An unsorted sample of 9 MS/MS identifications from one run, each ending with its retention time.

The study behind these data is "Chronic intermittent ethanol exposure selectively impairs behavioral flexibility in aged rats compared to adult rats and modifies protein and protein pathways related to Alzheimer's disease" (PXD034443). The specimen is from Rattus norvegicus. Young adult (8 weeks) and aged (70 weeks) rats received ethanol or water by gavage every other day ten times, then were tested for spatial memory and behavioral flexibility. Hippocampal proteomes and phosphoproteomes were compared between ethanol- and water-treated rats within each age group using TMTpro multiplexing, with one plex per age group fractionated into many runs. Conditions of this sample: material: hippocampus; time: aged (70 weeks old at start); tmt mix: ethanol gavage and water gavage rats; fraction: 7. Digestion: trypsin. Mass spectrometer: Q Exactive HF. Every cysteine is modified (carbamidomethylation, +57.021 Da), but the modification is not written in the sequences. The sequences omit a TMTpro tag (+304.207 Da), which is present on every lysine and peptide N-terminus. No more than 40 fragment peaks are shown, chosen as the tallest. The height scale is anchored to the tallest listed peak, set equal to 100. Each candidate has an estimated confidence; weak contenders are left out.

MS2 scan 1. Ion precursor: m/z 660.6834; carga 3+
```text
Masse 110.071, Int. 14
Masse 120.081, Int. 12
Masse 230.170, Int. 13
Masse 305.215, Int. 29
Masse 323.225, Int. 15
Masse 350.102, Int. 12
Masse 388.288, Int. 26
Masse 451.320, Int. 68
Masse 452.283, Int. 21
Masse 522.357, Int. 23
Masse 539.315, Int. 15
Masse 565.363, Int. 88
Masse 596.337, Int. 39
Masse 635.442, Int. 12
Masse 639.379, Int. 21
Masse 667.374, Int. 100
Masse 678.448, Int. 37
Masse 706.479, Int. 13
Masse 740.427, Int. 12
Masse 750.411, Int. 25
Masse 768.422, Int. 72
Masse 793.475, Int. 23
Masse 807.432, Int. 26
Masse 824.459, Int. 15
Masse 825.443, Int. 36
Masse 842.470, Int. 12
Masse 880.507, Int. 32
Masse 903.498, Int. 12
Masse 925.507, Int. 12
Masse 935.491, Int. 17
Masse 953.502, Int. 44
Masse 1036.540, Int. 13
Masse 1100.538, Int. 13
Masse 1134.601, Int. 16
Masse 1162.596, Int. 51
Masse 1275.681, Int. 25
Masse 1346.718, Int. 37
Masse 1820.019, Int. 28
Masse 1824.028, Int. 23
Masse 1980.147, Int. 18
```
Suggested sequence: FSGATGQM(+15.99)SDLNK, 99%
Annotation: y1 at 451.320; y2 at 565.363; y3 at 678.448; y4 at 793.475; y5 at 880.507; b1 at 452.283; b2 at 539.315; b3 at 596.337; b4 at 667.374; b5 at 768.422; b6 at 825.443; b7 at 953.502; b8 at 1100.538; b5-H2O at 750.411; b6-H2O at 807.432; b7-H2O at 935.491; b8-CH4SO at 1036.540; a4 at 639.379; a5 at 740.427; a7 at 925.507; internal M(+15.99)SD at 350.102; Imm-F at 120.081; intact tag at 305.215
Recorded at 49.1 min

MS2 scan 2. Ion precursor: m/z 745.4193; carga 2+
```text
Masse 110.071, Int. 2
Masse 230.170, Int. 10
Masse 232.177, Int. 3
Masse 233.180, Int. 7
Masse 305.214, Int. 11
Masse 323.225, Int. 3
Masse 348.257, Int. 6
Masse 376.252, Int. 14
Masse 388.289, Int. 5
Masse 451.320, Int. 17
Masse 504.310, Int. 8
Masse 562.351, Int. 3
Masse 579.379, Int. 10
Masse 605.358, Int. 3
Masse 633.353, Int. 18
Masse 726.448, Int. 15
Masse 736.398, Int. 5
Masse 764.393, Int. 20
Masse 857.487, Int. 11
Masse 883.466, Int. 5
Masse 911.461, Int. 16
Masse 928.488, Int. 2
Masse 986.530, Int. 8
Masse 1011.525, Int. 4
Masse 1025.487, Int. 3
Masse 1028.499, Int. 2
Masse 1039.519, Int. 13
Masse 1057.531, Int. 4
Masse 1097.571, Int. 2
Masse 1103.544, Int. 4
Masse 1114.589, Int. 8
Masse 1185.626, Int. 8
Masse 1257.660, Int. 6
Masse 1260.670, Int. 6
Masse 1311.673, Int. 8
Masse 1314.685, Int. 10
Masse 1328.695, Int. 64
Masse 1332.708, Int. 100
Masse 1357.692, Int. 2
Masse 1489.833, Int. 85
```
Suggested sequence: AQEMFQK, 99%
Annotation: y1 at 451.320; y2 at 579.379; y3 at 726.448; y4 at 857.487; y5 at 986.530; y6 at 1114.589; b1 at 376.252; b2 at 504.310; b3 at 633.353; b4 at 764.393; b5 at 911.461; b6 at 1039.519; y2-NH3 at 562.351; y6-NH3 at 1097.571; a1 at 348.257; a3 at 605.358; a4 at 736.398; a5 at 883.466; a6 at 1011.525; prec at 1489.833; intact tag at 305.214
Recorded at 52.3 min

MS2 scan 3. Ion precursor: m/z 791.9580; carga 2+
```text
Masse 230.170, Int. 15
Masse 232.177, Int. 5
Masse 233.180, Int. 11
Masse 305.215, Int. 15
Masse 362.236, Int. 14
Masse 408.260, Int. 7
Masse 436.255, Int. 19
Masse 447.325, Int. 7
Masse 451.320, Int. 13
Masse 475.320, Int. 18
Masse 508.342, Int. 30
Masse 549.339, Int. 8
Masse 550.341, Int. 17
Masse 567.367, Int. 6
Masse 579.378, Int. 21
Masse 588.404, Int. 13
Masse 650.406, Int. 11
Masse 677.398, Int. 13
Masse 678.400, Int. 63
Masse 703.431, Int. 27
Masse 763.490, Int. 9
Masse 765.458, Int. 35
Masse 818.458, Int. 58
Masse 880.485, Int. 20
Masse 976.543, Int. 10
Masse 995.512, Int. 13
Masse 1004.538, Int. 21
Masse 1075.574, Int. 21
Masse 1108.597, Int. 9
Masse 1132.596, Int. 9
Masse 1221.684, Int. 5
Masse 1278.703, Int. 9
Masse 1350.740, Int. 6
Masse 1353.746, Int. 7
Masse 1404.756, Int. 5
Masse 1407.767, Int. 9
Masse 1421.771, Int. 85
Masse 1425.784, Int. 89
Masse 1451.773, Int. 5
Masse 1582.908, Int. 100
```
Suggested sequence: GLLDDWAGK, 99%
Annotation: y1 at 451.320; y2 at 508.342; y3 at 579.378; y4 at 765.458; y5 at 880.485; y6 at 995.512; y7 at 1108.597; y8 at 1221.684; b1 at 362.236; b2 at 475.320; b3 at 588.404; b4 at 703.431; b5 at 818.458; b6 at 1004.538; b7 at 1075.574; b8 at 1132.596; a2 at 447.325; a6 at 976.543; prec at 1582.908; intact tag at 305.215
Recorded at 77.9 min

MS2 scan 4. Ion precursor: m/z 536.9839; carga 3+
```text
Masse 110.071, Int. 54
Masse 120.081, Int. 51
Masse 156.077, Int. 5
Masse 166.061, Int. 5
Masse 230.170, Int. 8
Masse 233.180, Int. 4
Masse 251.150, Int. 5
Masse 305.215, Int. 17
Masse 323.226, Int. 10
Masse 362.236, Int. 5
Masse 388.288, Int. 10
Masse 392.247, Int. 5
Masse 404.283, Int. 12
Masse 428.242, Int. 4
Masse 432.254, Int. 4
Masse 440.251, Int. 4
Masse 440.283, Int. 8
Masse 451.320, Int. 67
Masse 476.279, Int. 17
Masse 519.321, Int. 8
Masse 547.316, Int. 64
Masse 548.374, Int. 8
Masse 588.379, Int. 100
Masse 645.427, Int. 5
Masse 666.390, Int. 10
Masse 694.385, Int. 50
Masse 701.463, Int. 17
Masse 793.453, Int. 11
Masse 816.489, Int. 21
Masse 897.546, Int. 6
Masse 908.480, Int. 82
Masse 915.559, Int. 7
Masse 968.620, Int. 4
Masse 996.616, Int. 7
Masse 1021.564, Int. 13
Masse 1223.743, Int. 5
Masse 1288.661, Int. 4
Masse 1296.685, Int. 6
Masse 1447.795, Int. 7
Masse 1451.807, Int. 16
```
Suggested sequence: GNAFVDIHK, 99%
Annotation: y1 at 451.320; y2 at 588.379; y3 at 701.463; y4 at 816.489; y5 at 915.559; b1 at 362.236; b2 at 476.279; b3 at 547.316; b4 at 694.385; b5 at 793.453; b6 at 908.480; b7 at 1021.564; y5-H2O at 897.546; a3 at 519.321; a4 at 666.390; internal IH at 251.150; Imm-H at 110.071; Imm-F at 120.081; intact tag at 305.215
Recorded at 50.0 min

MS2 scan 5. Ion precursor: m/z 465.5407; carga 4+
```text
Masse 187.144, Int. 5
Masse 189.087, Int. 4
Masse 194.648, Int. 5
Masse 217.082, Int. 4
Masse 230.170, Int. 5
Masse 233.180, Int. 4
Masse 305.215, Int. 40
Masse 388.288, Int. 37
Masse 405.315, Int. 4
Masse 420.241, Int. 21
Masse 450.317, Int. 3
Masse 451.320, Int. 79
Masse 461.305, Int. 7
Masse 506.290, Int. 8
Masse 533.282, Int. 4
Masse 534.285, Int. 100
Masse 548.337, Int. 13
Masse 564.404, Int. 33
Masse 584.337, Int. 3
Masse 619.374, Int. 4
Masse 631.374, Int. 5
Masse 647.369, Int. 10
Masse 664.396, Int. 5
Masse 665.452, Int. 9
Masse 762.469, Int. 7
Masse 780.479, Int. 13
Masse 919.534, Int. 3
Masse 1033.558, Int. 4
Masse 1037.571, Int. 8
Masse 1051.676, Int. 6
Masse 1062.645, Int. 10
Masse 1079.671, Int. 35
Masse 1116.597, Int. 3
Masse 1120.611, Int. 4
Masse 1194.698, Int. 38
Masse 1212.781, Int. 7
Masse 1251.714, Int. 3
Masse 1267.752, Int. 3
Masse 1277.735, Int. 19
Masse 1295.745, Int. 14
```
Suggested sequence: DNLKDTLK, 99%
Annotation: y1 at 451.320; y2 at 564.404; y3 at 665.452; y4 at 780.479; y5 at 1212.781; b1 at 420.241; b2 at 534.285; b3 at 647.369; b4 at 1079.671; b5 at 1194.698; b6 at 1295.745; y4-H2O at 762.469; b4-NH3 at 1062.645; b6-H2O at 1277.735; a2 at 506.290; a3 at 619.374; a4 at 1051.676; a6 at 1267.752; internal DT-CO at 189.087; internal DT at 217.082; internal KD at 548.337; intact tag at 305.215
Recorded at 49.7 min

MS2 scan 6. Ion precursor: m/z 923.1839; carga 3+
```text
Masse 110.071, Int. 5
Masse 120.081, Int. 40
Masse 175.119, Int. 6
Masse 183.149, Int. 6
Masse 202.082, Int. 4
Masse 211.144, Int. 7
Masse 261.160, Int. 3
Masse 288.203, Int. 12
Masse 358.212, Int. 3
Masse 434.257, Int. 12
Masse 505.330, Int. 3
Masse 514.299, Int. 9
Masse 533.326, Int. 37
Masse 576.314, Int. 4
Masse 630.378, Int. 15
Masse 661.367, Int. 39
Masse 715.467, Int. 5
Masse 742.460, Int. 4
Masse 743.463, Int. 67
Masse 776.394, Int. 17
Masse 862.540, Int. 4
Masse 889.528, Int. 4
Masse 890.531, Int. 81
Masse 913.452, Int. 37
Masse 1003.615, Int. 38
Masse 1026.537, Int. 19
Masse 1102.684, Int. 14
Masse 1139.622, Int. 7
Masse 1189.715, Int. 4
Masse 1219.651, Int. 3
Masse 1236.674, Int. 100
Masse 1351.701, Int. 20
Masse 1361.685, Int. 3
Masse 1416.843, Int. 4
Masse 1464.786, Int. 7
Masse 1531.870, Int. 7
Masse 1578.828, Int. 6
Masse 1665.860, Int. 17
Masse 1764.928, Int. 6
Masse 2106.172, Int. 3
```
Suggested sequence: EVPIFLVSNLDPLLHDFPELR, 99%
Annotation: y1 at 175.119; y2 at 288.203; y4 at 514.299; y5 at 661.367; y6 at 776.394; y7 at 913.452; y8 at 1026.537; y9 at 1139.622; y10 at 1236.674; y11 at 1351.701; y12 at 1464.786; y13 at 1578.828; y14 at 1665.860; y15 at 1764.928; b1 at 434.257; b2 at 533.326; b3 at 630.378; b4 at 743.463; b5 at 890.531; b6 at 1003.615; b7 at 1102.684; b8 at 1189.715; b10 at 1416.843; b11 at 1531.870; y10-NH3 at 1219.651; a2 at 505.330; a4 at 715.467; a5 at 862.540; internal PI-CO at 183.149; internal SN at 202.082; internal PI at 211.144; internal IF at 261.160; internal PIF at 358.212; internal PLLHD at 576.314; Imm-H at 110.071; Imm-F at 120.081
Recorded at 105.3 min

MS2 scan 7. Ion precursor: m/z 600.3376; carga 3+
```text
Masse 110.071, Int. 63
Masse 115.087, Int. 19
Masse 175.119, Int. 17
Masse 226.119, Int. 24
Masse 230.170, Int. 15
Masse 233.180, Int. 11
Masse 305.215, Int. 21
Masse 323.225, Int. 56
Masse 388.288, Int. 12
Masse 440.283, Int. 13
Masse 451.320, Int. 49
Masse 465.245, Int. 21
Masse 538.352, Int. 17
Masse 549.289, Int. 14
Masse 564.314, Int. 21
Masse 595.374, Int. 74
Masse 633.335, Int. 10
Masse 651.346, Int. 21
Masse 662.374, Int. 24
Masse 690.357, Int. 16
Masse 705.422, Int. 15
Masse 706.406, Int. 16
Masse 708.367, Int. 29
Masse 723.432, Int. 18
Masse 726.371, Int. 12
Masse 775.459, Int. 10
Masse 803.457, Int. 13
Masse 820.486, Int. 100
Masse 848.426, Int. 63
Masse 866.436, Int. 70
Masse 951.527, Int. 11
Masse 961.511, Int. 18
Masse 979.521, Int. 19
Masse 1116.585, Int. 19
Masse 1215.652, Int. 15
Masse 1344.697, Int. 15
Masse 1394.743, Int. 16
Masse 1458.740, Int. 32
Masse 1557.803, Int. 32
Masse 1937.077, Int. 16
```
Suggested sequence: CVSGASLPQGSK, 99%
Annotation: y1 at 451.320; y2 at 538.352; y3 at 595.374; y4 at 723.432; y5 at 820.486; b1 at 465.245; b2 at 564.314; b3 at 651.346; b4 at 708.367; b6 at 866.436; b7 at 979.521; y4-H2O at 705.422; y4-NH3 at 706.406; y5-NH3 at 803.457; b3-H2O at 633.335; b4-H2O at 690.357; b6-H2O at 848.426; b7-H2O at 961.511; a7 at 951.527; internal PQ at 226.119; intact tag at 305.215
Recorded at 45.5 min

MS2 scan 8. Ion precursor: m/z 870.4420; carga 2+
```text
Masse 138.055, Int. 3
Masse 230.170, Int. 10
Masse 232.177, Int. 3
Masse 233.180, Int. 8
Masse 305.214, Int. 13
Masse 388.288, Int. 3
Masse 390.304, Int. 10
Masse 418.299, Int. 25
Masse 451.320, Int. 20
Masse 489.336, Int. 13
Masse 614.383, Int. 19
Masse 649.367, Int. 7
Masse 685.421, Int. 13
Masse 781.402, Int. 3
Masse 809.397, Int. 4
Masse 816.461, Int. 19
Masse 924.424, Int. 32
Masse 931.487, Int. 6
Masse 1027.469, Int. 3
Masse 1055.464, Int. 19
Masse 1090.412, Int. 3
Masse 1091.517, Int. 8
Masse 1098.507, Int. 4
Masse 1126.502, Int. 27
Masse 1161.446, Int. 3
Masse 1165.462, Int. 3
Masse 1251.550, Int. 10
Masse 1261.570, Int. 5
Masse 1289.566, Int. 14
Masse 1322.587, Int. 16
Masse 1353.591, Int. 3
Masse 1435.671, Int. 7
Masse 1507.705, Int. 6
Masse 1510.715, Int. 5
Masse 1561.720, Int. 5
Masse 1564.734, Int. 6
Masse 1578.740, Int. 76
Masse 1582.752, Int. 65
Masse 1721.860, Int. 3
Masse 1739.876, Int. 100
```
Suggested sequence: LACCDMAYK, 99%
Annotation: y1 at 451.320; y2 at 614.383; y3 at 685.421; y4 at 816.461; y5 at 931.487; y6 at 1091.517; y7 at 1251.550; y8 at 1322.587; b1 at 418.299; b2 at 489.336; b3 at 649.367; b4 at 809.397; b5 at 924.424; b6 at 1055.464; b7 at 1126.502; b8 at 1289.566; a1 at 390.304; a4 at 781.402; a6 at 1027.469; a7 at 1098.507; a8 at 1261.570; prec at 1739.876; intact tag at 305.214
Recorded at 56.0 min

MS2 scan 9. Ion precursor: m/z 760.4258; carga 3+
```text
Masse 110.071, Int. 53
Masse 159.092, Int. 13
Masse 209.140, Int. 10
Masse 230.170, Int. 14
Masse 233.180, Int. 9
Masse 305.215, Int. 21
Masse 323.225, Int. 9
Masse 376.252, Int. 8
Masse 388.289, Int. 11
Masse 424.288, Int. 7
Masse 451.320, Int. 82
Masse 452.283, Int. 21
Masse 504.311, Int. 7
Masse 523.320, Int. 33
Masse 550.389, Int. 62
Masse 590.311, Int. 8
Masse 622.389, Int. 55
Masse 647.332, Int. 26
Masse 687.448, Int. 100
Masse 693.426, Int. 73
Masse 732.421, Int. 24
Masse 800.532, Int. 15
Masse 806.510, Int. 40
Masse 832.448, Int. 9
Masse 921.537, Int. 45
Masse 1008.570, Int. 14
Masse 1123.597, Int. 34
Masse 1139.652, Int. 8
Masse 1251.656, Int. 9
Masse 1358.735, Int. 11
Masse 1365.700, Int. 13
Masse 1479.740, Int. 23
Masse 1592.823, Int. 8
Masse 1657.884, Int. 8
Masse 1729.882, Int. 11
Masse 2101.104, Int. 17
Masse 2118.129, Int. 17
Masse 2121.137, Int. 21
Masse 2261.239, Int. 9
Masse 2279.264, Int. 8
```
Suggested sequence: FAVALDSDQNNIHVK, 99%
Annotation: y1 at 451.320; y2 at 550.389; y3 at 687.448; y4 at 800.532; y9 at 1358.735; y12 at 1657.884; b1 at 452.283; b2 at 523.320; b3 at 622.389; b4 at 693.426; b5 at 806.510; b6 at 921.537; b7 at 1008.570; b8 at 1123.597; b9 at 1251.656; b10 at 1365.700; b11 at 1479.740; b12 at 1592.823; b13 at 1729.882; y7-NH3 at 1139.652; a1 at 424.288; prec at 2279.264; Imm-H at 110.071; intact tag at 305.215
Recorded at 65.5 min